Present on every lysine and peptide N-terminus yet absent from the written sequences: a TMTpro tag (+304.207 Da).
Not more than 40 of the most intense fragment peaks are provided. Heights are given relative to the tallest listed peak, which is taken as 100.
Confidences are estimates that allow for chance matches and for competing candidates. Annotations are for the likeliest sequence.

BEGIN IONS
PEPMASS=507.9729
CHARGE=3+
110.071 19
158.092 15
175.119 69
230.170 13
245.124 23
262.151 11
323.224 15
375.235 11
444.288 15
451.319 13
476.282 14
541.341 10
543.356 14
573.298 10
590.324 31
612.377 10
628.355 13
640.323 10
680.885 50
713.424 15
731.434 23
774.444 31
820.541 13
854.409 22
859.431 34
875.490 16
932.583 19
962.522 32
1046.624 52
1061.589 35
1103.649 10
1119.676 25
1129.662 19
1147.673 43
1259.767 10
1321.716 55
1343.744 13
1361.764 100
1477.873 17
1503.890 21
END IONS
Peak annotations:
m/z 175.119: y1
m/z 262.151: y2
m/z 375.235: y3
m/z 476.282: y4
m/z 590.324: y5
m/z 774.444: y7
m/z 875.490: y8
m/z 962.522: y9
m/z 1061.589: y10
m/z 932.583: b6
m/z 1046.624: b7
m/z 1147.673: b8
m/z 158.092: y1-NH3
m/z 245.124: y2-NH3
m/z 573.298: y5-NH3
m/z 543.356: b2-NH3
m/z 731.434: b4-NH3
m/z 1129.662: b8-H2O
m/z 1119.676: a8
ID: RVSTLANTLSR
Chance of being right: 99%
Modified residues: only the fixed ones
Theoretical neutral mass: 1520.8959 Da
Precursor mass error: +0.6 ppm
Share of listed intensity explained: 51%
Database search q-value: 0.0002
Source protein: Perilipin-1 (Plin1, Q8CGN5)
Precursor neutral mass: 1520.897 Da

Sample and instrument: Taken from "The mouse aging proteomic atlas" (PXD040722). The sample originates from Mus musculus. Conditions of this sample: strain: C57BL/6J; genotype: wild type; mixed in run: ages 6, 15, 24 and 30 months. The protease here was trypsin. These spectra were measured on Orbitrap Fusion Lumos.